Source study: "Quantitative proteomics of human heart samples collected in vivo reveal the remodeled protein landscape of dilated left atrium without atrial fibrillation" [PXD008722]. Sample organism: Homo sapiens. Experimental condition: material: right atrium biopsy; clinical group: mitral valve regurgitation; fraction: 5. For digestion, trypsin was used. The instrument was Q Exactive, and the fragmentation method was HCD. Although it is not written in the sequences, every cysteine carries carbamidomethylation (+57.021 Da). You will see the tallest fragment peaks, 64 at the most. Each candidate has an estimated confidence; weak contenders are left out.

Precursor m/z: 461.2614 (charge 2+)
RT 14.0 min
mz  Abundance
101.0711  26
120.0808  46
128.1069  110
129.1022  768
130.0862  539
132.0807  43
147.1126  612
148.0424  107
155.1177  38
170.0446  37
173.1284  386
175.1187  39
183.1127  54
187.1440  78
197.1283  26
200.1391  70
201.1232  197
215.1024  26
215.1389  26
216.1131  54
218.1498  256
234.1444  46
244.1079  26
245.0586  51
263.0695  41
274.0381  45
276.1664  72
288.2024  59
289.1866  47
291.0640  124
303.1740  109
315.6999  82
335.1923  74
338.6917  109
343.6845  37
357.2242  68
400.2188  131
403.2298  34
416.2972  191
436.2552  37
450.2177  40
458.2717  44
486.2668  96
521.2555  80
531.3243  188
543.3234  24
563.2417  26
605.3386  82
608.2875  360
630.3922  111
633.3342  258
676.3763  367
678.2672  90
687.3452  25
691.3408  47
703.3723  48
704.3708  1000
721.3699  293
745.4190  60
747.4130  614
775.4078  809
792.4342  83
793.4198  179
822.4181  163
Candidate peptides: {"SIREFAAK": "99%"}
Formula: C41H68N12O12; Calculated mass: 920.5080 Da; Bonds covered: 6 of 7; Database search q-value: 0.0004; Organism: Homo sapiens; Residues the ladder does not order: S1-I2
Assignments: y1 (147.11); y2 (218.15); y3 (289.19); y4 (436.26); b2 (201.12); b3 (357.22); b4 (486.27); b5 (633.33); b6 (704.37); b7 (775.41); y1-H2O (129.10); y1-NH3 (130.09); y2-H2O (200.14); b2-H2O (183.11); b6-NH3 (687.35); b6-H2O^2+ (343.68); a2 (173.13); a4 (458.27); a5 (605.34); a6 (676.38); a7 (747.41); Imm-F (120.08)